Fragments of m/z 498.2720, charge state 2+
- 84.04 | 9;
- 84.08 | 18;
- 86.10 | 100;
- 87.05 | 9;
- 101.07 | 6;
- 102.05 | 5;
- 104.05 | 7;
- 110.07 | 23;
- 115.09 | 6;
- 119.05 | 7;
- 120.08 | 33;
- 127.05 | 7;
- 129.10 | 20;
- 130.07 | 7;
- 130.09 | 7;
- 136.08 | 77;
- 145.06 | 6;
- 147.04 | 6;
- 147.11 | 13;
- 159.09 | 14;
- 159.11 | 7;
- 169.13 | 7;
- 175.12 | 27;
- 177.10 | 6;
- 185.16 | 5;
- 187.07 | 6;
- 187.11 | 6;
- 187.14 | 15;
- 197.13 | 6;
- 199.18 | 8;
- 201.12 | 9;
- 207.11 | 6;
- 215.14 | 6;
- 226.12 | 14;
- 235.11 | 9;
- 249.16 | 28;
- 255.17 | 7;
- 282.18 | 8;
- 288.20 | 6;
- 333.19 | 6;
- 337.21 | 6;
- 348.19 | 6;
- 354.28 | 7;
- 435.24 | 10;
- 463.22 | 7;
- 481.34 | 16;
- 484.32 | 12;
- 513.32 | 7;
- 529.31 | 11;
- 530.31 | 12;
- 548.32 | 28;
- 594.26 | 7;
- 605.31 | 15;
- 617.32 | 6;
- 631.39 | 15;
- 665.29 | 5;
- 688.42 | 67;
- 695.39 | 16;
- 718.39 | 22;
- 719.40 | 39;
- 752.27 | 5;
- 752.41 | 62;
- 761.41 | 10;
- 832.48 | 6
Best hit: GSVGFLM[Oxidation]LR
Confidence: confident
Chemical formula: C44H74N12O12S
Calculated monoisotopic mass: 994.5270 Da
Intensity explained: 44%
Bonds covered: 7 of 8
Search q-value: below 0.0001
Source protein: aspartate--tRNA ligase (TGME49_202530, S8F9A0)
Taxon: Toxoplasma gondii
Measured neutral mass: 994.529 Da
Residues whose order the peaks leave open: G1-S2
Peak assignments:
ion	m/z
immonium L/I	86.10
immonium M	104.05
immonium F	120.08
b2-H2O	127.05
b2	145.06
y1	175.12
b3-H2O	226.12
y2	288.20
y3	435.24
y4-CH4SO	484.32
y4-H2O	530.31
y4	548.32
y5-CH4SO	631.39
y6-CH4SO	688.42
y5	695.39
y6	752.41
Probably co-isolated: LSNEGLVLAMDGSGK, charge 3, m/z 497.59; its peaks: y1 147.11, b2 201.12, y4 348.19, y5 463.22, y6 594.26, y7 665.29

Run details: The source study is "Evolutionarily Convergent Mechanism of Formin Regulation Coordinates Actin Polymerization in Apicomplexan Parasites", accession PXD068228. The sample under study is from Toxoplasma gondii ME49. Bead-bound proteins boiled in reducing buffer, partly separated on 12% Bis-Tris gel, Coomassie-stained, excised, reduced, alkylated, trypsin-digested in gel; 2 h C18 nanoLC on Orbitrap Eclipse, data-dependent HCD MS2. Recorded for this sample: strain: ME49; extract: in-gel tryptic digest. For digestion, trypsin was used. Instrument = Orbitrap Eclipse.